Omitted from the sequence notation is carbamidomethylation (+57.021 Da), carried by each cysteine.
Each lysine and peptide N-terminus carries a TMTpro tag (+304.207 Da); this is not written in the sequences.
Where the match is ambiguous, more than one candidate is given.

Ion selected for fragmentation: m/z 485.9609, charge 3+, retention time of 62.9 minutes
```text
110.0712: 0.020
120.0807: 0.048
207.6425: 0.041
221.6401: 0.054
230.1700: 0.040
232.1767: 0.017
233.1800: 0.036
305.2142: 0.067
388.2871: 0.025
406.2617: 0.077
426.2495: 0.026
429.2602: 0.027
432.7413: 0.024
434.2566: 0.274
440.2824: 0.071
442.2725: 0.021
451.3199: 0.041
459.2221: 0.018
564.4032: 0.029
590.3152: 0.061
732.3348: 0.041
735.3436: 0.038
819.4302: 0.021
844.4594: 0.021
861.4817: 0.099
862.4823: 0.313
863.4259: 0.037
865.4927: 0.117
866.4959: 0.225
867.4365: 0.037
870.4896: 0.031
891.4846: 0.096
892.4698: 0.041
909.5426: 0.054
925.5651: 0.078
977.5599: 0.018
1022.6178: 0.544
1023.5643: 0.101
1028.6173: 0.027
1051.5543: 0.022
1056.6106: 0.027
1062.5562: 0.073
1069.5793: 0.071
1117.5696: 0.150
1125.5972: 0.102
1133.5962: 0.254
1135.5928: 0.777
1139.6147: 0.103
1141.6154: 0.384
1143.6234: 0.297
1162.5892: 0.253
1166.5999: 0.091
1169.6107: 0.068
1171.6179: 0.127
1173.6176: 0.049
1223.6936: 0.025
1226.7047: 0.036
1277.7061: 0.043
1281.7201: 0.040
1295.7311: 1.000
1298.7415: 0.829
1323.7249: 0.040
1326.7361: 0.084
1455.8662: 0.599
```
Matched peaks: 305.2142 = whole tag | 406.2617 = a(1) | 434.2566 = b(1) | 451.3199 = y(1) | 564.4032 = y(2) | 892.4698 = b(5) | 925.5651 = y(5) | 1022.6178 = y(6) | 1455.8662 = prec
Putative peptide: EPPLELK + a sodium ion in place of a proton (+21.982 Da) (site open) [speculative, 30%]

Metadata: Biological source: Rattus norvegicus. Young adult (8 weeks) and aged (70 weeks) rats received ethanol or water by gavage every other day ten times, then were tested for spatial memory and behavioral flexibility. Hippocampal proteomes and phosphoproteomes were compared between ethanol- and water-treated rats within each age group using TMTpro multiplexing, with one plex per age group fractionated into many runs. Proteins were proteolysed with trypsin. MS used: Q Exactive HF.